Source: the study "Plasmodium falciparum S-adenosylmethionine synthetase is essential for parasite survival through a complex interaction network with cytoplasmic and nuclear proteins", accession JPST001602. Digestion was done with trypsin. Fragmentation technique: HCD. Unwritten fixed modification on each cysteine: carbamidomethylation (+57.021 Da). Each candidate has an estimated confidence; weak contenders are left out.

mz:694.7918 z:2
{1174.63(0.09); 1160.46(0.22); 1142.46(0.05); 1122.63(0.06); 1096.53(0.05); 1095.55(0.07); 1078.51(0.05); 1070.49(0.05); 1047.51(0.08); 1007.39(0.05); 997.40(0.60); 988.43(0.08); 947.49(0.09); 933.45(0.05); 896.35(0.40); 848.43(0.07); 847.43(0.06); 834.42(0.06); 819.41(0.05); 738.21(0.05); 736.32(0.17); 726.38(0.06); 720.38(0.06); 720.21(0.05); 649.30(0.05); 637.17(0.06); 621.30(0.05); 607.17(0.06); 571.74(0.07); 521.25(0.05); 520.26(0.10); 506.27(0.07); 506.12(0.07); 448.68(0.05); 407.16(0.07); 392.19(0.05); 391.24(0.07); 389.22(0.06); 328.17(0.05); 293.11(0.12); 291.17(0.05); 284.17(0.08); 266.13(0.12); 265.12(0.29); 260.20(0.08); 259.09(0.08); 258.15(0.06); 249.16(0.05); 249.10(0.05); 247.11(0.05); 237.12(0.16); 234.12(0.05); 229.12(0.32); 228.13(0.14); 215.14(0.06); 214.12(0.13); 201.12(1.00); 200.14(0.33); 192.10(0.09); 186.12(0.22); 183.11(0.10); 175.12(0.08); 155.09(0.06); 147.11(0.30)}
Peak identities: {"y1 +K": 147.11, "y2 +I": 260.20, "y3 +M": 391.24, "y4 +D": 506.27, "y5 +D": 621.30, "y6 +D": 736.32, "y7 +C": 896.35, "y7^2": 448.68, "y8 +T": 997.40, "y9 +Y": 1160.46, "b2 +DL": 229.12, "b3 +Y": 392.19, "y9-H2O": 1142.46, "y9-H2O^2": 571.74, "a2": 201.12, "int. YT-CO": 237.12, "int. YT-H2O": 247.11, "int. YT": 265.12, "int. CDDD": 506.12}
Top candidate: DLYTCDDDMIK (very high)
Mods: only the fixed ones; Precursor error: +3.9 ppm; Residues whose order the peaks leave open: D1-L2